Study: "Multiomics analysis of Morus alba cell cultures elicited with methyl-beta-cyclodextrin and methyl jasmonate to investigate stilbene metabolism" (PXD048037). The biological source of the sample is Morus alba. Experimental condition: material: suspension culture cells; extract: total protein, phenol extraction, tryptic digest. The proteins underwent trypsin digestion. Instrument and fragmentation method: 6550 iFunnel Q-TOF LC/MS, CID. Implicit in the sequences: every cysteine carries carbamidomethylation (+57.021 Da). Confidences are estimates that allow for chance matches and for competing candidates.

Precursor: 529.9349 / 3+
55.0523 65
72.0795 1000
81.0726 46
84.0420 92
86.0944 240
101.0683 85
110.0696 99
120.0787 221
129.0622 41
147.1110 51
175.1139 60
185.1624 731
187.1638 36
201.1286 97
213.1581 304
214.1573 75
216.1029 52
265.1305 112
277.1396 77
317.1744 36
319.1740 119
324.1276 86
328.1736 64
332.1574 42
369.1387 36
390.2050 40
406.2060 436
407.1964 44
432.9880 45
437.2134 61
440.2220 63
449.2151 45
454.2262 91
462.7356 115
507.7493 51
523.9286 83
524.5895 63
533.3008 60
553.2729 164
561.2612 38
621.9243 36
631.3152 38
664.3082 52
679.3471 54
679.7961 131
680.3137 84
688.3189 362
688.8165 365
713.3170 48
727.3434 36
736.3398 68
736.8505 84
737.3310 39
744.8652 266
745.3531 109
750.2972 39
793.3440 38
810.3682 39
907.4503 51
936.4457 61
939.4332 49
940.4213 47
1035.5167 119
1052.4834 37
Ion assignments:
319.17 y3
406.21 y4
553.27 y5
277.14 y5++
810.37 y7
939.43 y8
1052.48 y9
688.32 y12++
744.87 y13++
213.16 b2
907.45 b8
454.23 b8++
1035.52 b9
664.31 y6-NH3
793.34 y7-NH3
679.80 y12-NH3++
736.34 y13-NH3++
185.16 a2
523.93 precursor-H2O+++
324.13 internal DAH
437.21 internal LDAH
72.08 immonium V
86.09 immonium L/I
110.07 immonium H
120.08 immonium F
688.82 y12++ 13C
What it could be: {"VLDAHIEEQFSSGR": "high"}
Calculated mass: 1586.7689 Da
Precursor mass error: +8.8 ppm
Explained intensity: 70%
Backbone bonds with an ion: 9 of 13
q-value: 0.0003
Order not shown by the fragments: D3-H5, S12-R14